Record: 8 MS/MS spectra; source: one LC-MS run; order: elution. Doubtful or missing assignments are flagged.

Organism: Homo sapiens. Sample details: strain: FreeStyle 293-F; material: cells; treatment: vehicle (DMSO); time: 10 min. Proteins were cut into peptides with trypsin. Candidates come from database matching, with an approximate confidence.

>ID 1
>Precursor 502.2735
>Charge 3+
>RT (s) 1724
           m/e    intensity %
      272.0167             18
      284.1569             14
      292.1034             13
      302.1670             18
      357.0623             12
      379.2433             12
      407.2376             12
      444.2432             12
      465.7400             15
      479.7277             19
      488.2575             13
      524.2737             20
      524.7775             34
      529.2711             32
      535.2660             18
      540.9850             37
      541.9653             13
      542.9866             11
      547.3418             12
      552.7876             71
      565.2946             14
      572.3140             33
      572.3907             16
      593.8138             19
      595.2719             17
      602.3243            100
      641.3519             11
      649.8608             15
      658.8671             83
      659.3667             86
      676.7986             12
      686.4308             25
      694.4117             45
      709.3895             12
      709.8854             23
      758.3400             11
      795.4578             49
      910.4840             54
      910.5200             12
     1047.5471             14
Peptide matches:
1. STITSRE(cam)VQTAVR (long shot, 35%)
Matched peaks:
mz,ion
602.32,y10^2+
659.37,y11^2+ M+1
658.87,y11^2+
529.27,internal-SRE(cam)V
593.81,y10-NH3^2+
302.17,b3
649.86,y11-H2O^2+
284.16,b3-H2O
709.39,y12^2+

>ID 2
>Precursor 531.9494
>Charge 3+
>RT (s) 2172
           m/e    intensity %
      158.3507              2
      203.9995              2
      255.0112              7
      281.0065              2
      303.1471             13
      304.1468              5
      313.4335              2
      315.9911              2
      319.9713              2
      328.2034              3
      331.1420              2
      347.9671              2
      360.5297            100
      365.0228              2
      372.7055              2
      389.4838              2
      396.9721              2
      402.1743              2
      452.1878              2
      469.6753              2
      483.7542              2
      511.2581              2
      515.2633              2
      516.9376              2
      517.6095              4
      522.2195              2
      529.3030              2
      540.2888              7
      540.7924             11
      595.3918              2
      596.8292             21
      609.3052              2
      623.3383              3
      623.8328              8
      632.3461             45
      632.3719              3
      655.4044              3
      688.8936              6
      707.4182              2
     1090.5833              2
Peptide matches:
1. (cam)-C(cam)LALATHDNPLRR (toss-up, 40%)
Matched peaks:
mz,ion
632.35,y11^2+
596.83,y10^2+
303.15,a2
623.83,y11-NH3^2+
540.29,y9^2+
688.89,y12^2+
655.40,y5
623.34,y11-H2O^2+
328.20,y5^2+
331.14,b2
515.26,b4
402.17,b3

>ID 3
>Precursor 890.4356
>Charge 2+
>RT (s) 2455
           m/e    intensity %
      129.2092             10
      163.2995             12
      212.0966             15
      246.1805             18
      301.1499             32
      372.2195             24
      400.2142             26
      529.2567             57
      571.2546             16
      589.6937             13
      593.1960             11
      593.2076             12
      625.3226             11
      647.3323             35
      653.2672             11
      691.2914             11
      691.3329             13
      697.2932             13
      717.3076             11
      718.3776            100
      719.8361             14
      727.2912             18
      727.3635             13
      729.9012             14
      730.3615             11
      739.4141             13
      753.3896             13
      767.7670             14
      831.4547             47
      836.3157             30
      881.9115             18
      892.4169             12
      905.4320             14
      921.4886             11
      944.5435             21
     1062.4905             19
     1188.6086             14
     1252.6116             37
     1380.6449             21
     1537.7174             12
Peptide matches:
1. (cam)-VSGVEC(cam)M(ox)IIANDATVK (likely, 75%)
Matched peaks:
mz,ion
718.38,y7
529.26,b5
831.45,y8
647.33,y6
301.15,b3
836.32,b7
400.21,b4
1380.64,y12
944.54,y9
1062.49,b9
246.18,y2
881.91,prec-NH3^2+

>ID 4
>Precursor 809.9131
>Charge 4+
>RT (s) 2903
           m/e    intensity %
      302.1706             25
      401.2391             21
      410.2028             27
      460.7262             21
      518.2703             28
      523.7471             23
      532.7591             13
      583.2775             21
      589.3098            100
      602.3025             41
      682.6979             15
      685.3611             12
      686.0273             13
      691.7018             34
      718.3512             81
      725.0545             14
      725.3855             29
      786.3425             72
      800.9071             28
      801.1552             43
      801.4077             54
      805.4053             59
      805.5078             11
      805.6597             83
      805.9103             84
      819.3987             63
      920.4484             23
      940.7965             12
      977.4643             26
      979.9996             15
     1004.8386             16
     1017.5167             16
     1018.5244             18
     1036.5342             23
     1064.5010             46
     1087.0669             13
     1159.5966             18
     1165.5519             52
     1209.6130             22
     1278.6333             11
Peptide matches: no reliable match

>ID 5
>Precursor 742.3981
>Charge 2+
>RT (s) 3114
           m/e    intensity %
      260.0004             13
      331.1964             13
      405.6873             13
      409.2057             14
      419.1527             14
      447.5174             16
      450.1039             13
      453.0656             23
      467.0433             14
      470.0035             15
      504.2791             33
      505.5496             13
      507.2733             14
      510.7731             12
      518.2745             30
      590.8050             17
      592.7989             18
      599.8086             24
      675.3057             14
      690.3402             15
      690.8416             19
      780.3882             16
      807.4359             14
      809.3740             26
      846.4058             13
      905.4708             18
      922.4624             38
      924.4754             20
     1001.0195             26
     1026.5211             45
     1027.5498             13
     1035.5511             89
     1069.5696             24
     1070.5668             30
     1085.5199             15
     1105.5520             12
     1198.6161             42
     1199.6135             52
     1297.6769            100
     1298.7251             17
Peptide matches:
1. IDPHTGTSILYVPA (likely, 65%)
Matched peaks:
mz,ion
1297.68,b12
1035.55,b10
1199.61,b11 M+1
1198.62,b11
922.46,b9
518.27,b10^2+
809.37,b8
599.81,b11^2+
590.81,b11-H2O^2+

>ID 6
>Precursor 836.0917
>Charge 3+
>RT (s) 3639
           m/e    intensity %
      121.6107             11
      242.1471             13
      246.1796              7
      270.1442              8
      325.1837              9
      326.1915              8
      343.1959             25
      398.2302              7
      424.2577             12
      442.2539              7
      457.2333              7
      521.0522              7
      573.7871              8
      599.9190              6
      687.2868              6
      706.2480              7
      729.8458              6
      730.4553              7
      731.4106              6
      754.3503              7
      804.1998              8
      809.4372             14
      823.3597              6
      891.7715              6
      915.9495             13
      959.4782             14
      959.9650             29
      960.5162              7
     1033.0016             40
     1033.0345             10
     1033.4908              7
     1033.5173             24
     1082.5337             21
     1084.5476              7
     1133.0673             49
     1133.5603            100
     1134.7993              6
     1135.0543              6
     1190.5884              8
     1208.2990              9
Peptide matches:
1. (cam)-AITVFSPDGHLFQVEYAQEAVK (long shot, 35%)
Matched peaks:
mz,ion
1133.56,y20^2+ M+1
1133.07,y20^2+
1033.00,y18^2+
343.20,b3
1082.53,b10
959.48,y17^2+
242.15,b2
915.95,y16^2+
424.26,b4-H2O
325.18,b3-H2O
573.79,y10-H2O^2+
246.18,y2

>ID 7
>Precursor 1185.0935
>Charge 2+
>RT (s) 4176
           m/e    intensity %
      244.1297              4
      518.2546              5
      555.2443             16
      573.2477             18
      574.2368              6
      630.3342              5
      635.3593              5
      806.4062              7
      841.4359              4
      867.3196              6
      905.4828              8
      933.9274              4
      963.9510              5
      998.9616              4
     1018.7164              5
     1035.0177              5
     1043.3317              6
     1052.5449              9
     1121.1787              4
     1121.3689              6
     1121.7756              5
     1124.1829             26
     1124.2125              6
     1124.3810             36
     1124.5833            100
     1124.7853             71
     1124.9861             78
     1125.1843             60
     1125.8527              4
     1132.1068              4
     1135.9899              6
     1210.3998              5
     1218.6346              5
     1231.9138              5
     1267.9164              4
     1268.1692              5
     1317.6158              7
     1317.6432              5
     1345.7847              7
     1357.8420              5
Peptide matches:
1. (cam)-VEGTEPTTAFNLFVGNLNFNK (long shot, 35%)
Matched peaks:
mz,ion
573.25,b5
555.24,b5-H2O
1052.54,y9
905.48,y8
806.41,y7
635.36,y5
1317.64,b12
841.44,y15-H2O^2+
244.13,y2-NH3

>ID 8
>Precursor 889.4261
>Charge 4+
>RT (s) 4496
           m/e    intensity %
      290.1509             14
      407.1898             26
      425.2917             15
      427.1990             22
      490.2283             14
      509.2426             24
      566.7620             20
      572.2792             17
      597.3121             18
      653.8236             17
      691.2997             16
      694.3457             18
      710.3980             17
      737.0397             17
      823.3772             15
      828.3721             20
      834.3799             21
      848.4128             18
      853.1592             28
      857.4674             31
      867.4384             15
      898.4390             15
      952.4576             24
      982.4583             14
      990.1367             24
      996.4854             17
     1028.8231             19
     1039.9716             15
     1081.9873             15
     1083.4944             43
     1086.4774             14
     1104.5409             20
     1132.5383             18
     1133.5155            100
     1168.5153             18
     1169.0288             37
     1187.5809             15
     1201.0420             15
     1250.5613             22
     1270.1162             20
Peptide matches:
1. FPNNVEPVTNH(cam)FITQWLNDVDC(cam)FLGLHDR (long shot, 20%)
2. (cam)-FPNNVEPVTNHFITQWLNDVDC(cam)FLGLHDR (long shot, 10%)
These differ only in where the modification sits.
Matched peaks, taking the likeliest candidate:
mz,ion
857.47,y7
509.24,y8^2+
427.20,y3
1270.12,y20-H2O^2+
566.76,y9^2+
597.31,y5
1132.54,y9
572.28,b5
710.40,y6
653.82,b11^2+
898.44,b15^2+
982.46,b16-H2O^2+
290.15,y2